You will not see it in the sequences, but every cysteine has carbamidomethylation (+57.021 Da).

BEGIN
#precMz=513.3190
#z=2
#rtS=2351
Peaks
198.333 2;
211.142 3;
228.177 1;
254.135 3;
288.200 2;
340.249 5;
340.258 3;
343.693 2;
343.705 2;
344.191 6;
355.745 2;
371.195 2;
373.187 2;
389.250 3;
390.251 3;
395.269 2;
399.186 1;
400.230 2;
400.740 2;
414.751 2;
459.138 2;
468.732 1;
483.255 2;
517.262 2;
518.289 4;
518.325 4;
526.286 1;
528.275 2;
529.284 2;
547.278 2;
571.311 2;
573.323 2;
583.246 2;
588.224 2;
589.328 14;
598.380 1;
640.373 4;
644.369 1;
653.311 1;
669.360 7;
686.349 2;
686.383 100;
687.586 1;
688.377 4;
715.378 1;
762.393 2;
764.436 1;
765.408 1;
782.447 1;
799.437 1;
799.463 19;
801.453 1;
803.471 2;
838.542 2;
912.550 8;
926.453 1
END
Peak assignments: 211.142: int. LP | 288.200: y2+ | 340.258: b3+ | 343.693: y6++ | 389.250: y3+ | 399.186: int. PAET | 400.230: y7++ | 518.289: y4+ | 571.311: y5-H2O+ | 589.328: y5+ | 669.360: y6-NH3+ | 686.383: y6+ | 782.447: y7-NH3+ | 799.463: y7+ | 912.550: y8+
Possible identities:
#1 LLLPAETLR	99%
Chemical formula: C47H84N12O13
Monoisotopic mass: 1024.6281 Da
Error: -4.5 ppm
Cleavages seen: 7 of 8
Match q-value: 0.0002
Measured neutral mass: 1024.623 Da
Order not fixed by the main ion series: L8-R9

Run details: Origin (species): Caulobacter vibrioides NA1000. Recorded for this sample: strain: NA1000; medium: PYE. Digest: trypsin. Acquired on timsTOF Pro.